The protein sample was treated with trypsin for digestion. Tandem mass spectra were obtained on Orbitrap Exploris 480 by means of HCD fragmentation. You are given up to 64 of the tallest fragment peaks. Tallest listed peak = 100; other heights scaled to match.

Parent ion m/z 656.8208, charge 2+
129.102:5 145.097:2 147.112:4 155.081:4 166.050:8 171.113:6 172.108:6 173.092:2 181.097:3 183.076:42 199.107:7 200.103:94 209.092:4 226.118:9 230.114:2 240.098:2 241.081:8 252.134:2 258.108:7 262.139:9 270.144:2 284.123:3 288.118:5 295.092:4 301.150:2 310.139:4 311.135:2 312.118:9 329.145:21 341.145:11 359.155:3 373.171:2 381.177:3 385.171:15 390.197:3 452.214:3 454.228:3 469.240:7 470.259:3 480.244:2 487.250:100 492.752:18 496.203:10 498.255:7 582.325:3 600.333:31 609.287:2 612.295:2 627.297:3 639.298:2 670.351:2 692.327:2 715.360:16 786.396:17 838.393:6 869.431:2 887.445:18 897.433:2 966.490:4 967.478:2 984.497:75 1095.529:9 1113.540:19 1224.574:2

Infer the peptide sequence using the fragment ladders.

From precursor m/z 656.8208 and charge 2+, the neutral mass comes to 1311.627 Da.

y series, reading in from the C-terminus, initial value water plus a proton (19.018):
y1 147.112: +128.094 = K
y2 262.139: +115.027 = D
y3 390.197: +128.058 = Q
y4 487.250: +97.053 = P
y5 600.333: +113.083 = L/I
y6 715.360: +115.027 = D
y7 786.396: +71.036 = A
y8 887.445: +101.049 = T
y9 984.497: +97.052 = P
y10 1113.540: +129.043 = E
Subtracting the last y ion from MH+: 199.09 = a gap, perhaps A + Q

b ions in order from the N-terminus, measured from a proton (1.007):
b2 200.103: +199.096 = a gap, perhaps A + Q
b3 329.145: +129.042 = E

So far the sequence reads <199.096>EPTADLPQDK, with masses in place of the unread parts. I and L are not distinguished.

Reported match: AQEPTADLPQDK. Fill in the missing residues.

199.096 = AQ (calculated 199.096)
The peptide's calculated mass is 1311.631 Da.

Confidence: secure, 99%
Peak assignments: 147.112: y1 +K, 262.139: y2 +D, 390.197: y3 +Q, 487.250: y4 +P, 600.333: y5 +L, 715.360: y6 +D, 786.396: y7 +A, 887.445: y8 +T, 984.497: y9 +P, 492.752: y9 2+, 1113.540: y10 +E, 200.103: b2 +AQ, 329.145: b3 +E, 129.102: y1-H2O, 373.171: y3-NH3, 469.240: y4-H2O, 582.325: y5-H2O, 869.431: y8-H2O, 966.490: y9-H2O, 967.478: y9-NH3, 1095.529: y10-H2O, 1224.574: y11-NH3, 612.295: y11-H2O 2+, 183.076: b2-NH3, 311.135: b3-H2O, 312.118: b3-NH3, 172.108: a2, 301.150: a3, 145.097: TA-CO internal, 155.081: TA-H2O internal, 171.113: PT-CO internal, 173.092: TA internal, 181.097: PT-H2O internal, 199.107: PT internal, 226.118: PQ internal, 230.114: QE-CO internal, 240.098: QE-H2O internal, 252.134: PTA-H2O internal, 258.108: QE internal, 270.144: PTA internal, 288.118: TAD internal, 341.145: PQD internal, 385.171: PTAD internal, 454.228: DLPQ internal, 498.255: PTADL internal